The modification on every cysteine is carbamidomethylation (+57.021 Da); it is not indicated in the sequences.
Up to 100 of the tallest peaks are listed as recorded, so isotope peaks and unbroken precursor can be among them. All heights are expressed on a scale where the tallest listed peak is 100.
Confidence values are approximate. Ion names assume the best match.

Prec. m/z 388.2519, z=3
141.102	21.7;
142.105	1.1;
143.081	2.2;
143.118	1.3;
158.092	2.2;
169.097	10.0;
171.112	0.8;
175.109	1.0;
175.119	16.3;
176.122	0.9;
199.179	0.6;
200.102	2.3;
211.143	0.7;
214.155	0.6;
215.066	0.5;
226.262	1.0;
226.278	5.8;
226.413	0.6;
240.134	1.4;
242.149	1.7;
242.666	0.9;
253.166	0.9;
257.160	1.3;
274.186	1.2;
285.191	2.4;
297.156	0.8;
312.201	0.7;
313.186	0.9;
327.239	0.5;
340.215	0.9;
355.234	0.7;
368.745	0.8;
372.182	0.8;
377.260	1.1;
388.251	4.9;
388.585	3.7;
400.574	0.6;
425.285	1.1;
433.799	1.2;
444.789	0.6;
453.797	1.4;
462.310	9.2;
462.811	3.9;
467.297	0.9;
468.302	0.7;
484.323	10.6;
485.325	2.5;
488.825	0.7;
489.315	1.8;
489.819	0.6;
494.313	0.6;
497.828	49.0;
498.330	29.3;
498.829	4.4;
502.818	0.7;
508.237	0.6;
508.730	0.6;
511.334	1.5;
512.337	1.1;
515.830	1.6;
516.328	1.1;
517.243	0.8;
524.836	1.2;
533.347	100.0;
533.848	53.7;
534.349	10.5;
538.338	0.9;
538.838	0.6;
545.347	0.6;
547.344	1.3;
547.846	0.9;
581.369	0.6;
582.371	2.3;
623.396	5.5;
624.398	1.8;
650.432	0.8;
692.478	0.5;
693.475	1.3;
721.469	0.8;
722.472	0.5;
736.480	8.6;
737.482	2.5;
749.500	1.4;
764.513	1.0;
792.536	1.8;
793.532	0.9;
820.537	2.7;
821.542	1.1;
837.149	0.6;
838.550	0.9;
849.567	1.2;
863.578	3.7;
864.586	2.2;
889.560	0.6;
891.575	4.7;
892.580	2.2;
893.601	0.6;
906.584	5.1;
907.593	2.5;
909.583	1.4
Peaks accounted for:
175.119  y1+ +R
274.186  y2+ +V
484.323  y4+ +PI
242.666  y4++
377.260  y6++ +LR
433.799  y7++ +L
462.310  y8++ +G
497.828  y9++ +A
533.347  y10++ +A
169.097  b2+ +PA
240.134  b3+ +A
297.156  b4+ +G
340.215  b7++ +LLR
889.560  b9+ +PI
158.092  y1-NH3+
257.160  y2-NH3+
467.297  y4-NH3+
623.396  y5-NH3+
312.201  y5-NH3++
736.480  y6-NH3+
368.745  y6-NH3++
849.567  y7-NH3+
425.285  y7-NH3++
906.584  y8-NH3+
453.797  y8-NH3++
489.315  y9-NH3++
524.836  y10-NH3++
141.102  a2+
388.251  prec+++
143.081  AA internal
143.118  GL-CO internal
171.112  GL internal
200.102  AAG internal
211.143  PI internal
242.149  AGL internal
313.186  AAGL internal
355.234  AGLL internal
142.105  a2+ 13C
176.122  y1+ 13C
388.585  prec+++ 13C
462.811  y8++ 13C
485.325  y4+ 13C
489.819  y9-NH3++ 13C
498.330  y9++ 13C
498.829  y9++ 13C2
533.848  y10++ 13C
534.349  y10++ 13C2
624.398  y5-NH3+ 13C
737.482  y6-NH3+ 13C
907.593  y8-NH3+ 13C
Best hit: PAAGLLRPIVR
Match probability: 99%
Explained intensity: 86%
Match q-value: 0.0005
Precursor neutral mass: 1161.734 Da

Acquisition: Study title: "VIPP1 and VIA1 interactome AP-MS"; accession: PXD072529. Species in the dataset: Synechocystis sp. PCC 6803 and Chlamydomonas reinhardtii. The study identifies interaction partners of the chloroplast protein VIA1 and the thylakoid remodelling factor VIPP1, using FLAG and anti-VIPP1 co-immunoprecipitation with mass spectrometry in Chlamydomonas reinhardtii under standard and high light, in wild type and via1 backgrounds, with bead-only or untagged controls. A FLAG IP of a tagged VIA1 ortholog in Synechocystis sp. PCC 6803 tests conservation. Sample details: extract: co-immunoprecipitation eluate, in-gel trypsin digest. Proteolysis: trypsin. Frag. method: HCD.